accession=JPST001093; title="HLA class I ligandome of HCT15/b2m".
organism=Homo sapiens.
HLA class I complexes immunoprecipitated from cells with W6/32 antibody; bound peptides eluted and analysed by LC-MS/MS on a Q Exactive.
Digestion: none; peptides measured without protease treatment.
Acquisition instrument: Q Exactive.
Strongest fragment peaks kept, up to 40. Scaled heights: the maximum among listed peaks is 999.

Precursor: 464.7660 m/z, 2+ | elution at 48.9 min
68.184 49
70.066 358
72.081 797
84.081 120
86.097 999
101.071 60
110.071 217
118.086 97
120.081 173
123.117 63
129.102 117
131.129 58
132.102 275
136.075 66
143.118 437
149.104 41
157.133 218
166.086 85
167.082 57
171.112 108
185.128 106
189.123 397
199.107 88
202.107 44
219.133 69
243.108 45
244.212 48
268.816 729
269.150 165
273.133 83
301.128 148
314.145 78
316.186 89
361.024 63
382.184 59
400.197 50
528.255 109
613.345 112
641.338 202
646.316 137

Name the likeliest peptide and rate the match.
HYVAGLVGI (99%)

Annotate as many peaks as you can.
132.102: y1, 189.123: y2, 301.128: b2, 400.197: b3, 528.255: b5, 641.338: b6, 171.112: y2-H2O, 382.184: b3-H2O, 273.133: a2, 613.345: a6, 72.081: V immonium, 86.097: L/I immonium, 110.071: H immonium, 136.075: Y immonium

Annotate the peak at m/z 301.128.
m/z 301.128 corresponds to b2, i.e. the first 2 residues (HY), charge 1+.

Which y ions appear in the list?
y1 and y2.